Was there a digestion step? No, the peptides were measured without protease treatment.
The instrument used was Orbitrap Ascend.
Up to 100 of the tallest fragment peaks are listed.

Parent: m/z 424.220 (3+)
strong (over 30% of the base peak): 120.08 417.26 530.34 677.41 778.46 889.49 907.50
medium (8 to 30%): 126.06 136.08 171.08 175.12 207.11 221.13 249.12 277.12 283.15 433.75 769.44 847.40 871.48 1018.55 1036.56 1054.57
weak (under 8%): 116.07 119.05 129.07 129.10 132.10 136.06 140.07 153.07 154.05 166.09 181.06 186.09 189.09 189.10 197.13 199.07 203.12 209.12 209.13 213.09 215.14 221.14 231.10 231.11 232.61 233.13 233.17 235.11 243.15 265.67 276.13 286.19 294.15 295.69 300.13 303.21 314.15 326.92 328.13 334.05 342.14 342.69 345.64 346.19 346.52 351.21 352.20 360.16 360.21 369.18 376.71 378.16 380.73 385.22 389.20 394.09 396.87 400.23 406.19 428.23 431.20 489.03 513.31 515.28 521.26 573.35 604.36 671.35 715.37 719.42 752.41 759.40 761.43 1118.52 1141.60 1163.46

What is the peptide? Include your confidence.
ESFETFINKR (99%)

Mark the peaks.
175.12 = y_1, 303.21 = y_2, 417.26 = y_3, 209.13 = y_3^2+, 530.34 = y_4, 265.67 = y_4^2+, 677.41 = y_5, 778.46 = y_6, 907.50 = y_7, 1054.57 = y_8, 352.20 = y_8^3+, 1141.60 = y_9, 286.19 = y_2-NH3, 400.23 = y_3-NH3, 513.31 = y_4-NH3, 761.43 = y_6-NH3, 380.73 = y_6-H2O^2+, 889.49 = y_7-H2O, 1036.56 = y_8-H2O, 199.07 = b_2-H2O, 189.09 = a_2, 207.11 = SF-CO internal, 213.09 = ET-H2O internal, 221.13 = TF-CO internal, 231.10 = ET internal, 231.11 = TF-H2O internal, 235.11 = SF internal, 243.15 = NK internal, 249.12 = TF internal, 277.12 = FE internal, 360.16 = FET-H2O internal, 378.16 = FET internal, 120.08 = imm. F